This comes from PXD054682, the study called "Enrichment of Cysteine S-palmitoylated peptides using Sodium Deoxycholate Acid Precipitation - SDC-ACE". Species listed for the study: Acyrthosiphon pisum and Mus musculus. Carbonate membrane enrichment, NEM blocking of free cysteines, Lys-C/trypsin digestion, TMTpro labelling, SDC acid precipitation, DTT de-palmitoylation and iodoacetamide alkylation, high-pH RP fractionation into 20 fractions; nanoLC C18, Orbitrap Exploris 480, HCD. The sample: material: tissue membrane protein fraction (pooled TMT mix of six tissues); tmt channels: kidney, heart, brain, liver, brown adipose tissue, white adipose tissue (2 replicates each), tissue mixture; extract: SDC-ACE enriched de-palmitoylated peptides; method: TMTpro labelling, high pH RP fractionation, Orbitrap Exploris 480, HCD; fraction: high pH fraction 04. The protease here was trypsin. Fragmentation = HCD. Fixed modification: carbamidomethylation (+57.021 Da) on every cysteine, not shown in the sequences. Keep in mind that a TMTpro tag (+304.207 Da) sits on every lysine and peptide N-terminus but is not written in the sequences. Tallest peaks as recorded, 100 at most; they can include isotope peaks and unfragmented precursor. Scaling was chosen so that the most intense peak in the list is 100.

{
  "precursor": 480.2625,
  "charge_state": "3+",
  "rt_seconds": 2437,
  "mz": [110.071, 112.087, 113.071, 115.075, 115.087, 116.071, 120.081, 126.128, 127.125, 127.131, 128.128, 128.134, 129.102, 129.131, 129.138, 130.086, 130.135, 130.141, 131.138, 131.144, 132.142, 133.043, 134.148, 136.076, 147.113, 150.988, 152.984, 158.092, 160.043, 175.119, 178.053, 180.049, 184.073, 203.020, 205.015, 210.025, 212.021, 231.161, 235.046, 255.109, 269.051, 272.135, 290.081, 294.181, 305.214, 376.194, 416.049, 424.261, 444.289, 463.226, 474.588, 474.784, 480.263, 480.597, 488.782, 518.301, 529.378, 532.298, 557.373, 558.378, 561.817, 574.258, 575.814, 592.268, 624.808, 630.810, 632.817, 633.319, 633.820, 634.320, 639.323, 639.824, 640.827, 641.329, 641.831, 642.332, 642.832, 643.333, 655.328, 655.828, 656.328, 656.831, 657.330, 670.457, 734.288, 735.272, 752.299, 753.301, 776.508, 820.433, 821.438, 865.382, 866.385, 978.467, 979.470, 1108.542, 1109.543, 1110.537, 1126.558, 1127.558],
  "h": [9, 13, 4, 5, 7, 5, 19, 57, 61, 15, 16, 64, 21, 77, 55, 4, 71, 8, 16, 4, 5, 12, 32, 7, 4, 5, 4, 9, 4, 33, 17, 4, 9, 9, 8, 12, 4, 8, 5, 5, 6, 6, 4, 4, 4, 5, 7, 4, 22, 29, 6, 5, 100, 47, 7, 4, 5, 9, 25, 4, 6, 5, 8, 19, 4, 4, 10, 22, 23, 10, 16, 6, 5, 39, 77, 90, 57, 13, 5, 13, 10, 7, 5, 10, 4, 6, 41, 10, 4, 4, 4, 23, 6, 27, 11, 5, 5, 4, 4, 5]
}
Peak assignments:
  175.119 y1
  376.194 y3
  463.226 y4
  592.268 y5
  752.299 y6
  865.382 y7
  978.467 y8
  231.161 b1 2+
  424.261 b4 2+
  488.782 b5 2+
  532.298 b6 2+
  575.814 b7 2+
  158.092 y1-NH3
  272.135 y2-NH3
  574.258 y5-H2O
  734.288 y6-H2O
  735.272 y6-NH3
  557.373 b2-NH3
  670.457 b3-NH3
  474.588 parent-NH3 3+
  480.263 parent 3+
  112.087 Imm-R-NH3
  133.043 Imm-C(cam)
  305.214 tag ion
  126.128 reporter ion
  127.125 reporter ion
  127.131 reporter ion
  128.128 reporter ion
  128.134 reporter ion
  129.131 reporter ion
  129.138 reporter ion
  130.135 reporter ion
  130.141 reporter ion
  131.138 reporter ion
  131.144 reporter ion
  132.142 reporter ion
  134.148 reporter ion
  480.597 parent 3+ iso1
  558.378 b2-NH3 iso1
  753.301 y6 iso1
  866.385 y7 iso1
  979.470 y8 iso1
Putative peptide: RLLCESSNR (confidence 0.99)
Chemical formula: C52[13C]7H104N18[15N]2O19S | Monoisotopic mass: 1437.7683 Da | Mass error: -1.8 ppm | Intensity explained: 59% | Bond coverage: 8 of 8 | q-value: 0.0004 | Protein match: Alsin (Als2, Q920R0)